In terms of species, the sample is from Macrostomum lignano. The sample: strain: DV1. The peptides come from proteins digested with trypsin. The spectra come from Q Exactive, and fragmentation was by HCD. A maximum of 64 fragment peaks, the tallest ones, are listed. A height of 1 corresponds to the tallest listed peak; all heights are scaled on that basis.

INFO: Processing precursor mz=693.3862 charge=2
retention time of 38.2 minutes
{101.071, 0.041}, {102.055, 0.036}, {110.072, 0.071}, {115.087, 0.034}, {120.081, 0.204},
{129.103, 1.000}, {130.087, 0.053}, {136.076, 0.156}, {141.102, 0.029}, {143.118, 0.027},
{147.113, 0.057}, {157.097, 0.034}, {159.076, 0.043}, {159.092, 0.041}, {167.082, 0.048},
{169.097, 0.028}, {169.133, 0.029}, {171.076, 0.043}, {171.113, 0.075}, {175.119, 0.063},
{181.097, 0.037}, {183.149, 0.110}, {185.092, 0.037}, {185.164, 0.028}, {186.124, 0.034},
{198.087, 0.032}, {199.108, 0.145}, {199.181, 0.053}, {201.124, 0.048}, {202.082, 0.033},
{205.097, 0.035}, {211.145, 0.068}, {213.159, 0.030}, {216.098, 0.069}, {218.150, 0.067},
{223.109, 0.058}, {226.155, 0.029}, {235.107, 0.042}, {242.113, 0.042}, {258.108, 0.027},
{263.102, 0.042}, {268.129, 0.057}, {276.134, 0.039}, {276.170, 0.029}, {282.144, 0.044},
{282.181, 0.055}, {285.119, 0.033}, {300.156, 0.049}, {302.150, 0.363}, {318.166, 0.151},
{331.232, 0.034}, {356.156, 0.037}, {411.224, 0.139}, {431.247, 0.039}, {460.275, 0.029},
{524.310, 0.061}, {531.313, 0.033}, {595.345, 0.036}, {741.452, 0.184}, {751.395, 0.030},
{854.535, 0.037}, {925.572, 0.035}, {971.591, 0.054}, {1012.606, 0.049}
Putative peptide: ASNTSALPIAEIAK
Chance of being right: 0.90
Mods: none; Elemental formula: C60H104N16O21; Calculated mass: 1384.7562 Da; Share of listed intensity explained: 36%; Cleavages seen: 10 of 13; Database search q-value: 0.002; Measured neutral mass: 1384.758 Da; Cleavage: one end was not made by the enzyme
Annotated peaks:
- y1-H2O, 129.103
- y7, 741.452
- y2, 218.150
- y1, 147.113
- y1-NH3, 130.087
- y10, 1012.606
- y2-NH3, 201.124
- b2, 159.076
- y8, 854.535
- b4-H2O, 356.156
- E immonium, 102.055
- y9, 925.572
- y3, 331.232
- y5, 531.313
- y4, 460.275